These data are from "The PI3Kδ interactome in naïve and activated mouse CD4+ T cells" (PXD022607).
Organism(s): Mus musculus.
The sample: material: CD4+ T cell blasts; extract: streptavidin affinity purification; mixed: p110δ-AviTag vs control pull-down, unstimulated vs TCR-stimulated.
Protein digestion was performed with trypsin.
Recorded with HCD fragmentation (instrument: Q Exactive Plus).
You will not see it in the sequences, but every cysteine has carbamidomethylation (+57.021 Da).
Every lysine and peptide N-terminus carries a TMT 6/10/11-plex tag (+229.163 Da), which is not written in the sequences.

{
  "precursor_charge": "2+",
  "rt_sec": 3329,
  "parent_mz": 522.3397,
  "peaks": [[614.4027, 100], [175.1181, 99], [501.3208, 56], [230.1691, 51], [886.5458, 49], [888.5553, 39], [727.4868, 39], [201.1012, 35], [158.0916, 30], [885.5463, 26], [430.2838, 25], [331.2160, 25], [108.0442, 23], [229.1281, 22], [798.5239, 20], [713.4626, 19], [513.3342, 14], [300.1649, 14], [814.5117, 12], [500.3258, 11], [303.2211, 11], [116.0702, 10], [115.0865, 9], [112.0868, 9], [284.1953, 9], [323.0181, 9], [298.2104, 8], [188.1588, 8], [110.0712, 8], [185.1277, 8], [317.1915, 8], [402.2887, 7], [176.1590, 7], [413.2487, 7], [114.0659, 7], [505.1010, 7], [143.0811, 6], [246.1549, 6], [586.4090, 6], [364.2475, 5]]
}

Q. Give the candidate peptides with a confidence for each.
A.
  TVALLAAR - 99%

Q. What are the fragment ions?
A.
Imm-R-NH3 112.09
internal AA-CO 115.09
internal AA 143.08
y1-NH3+ 158.09
y1+ 175.12
internal AL 185.13
y2-NH3+ 229.13
tag ion 230.17
y2+ 246.15
internal VAL 284.20
internal ALL 298.21
y3-NH3+ 300.16
a1+ 303.22
y3+ 317.19
b1+ 331.22
a2+ 402.29
y4-NH3+ 413.25
b2+ 430.28
b3+ 501.32
prec-H2O++ 513.33
a4+ 586.41
b4+ 614.40
y7+ 713.46
b5+ 727.49
b6+ 798.52